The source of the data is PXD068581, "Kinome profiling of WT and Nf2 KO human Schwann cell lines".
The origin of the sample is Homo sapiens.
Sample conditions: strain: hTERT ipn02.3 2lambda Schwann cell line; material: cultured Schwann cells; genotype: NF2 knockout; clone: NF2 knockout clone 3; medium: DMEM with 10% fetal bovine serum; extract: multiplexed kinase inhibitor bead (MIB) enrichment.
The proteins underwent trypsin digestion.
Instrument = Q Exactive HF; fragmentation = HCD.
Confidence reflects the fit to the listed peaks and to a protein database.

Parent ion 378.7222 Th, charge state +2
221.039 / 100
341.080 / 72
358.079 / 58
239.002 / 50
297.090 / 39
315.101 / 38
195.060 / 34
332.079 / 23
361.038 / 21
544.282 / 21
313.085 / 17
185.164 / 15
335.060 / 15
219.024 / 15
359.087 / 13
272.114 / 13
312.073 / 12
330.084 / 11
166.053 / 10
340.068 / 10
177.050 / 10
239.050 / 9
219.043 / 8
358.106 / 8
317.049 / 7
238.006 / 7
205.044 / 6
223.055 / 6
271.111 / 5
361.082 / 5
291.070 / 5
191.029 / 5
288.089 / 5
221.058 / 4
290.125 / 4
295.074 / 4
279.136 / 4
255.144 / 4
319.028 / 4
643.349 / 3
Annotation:
185.16	a2
255.14	y2-NH3
544.28	y5
643.35	y6
Assignment: LVSNAPR (confidence 40%); or IVTGNPR (confidence 5%)
The evidence is split between these peptides.
Neutral mass: 755.430 Da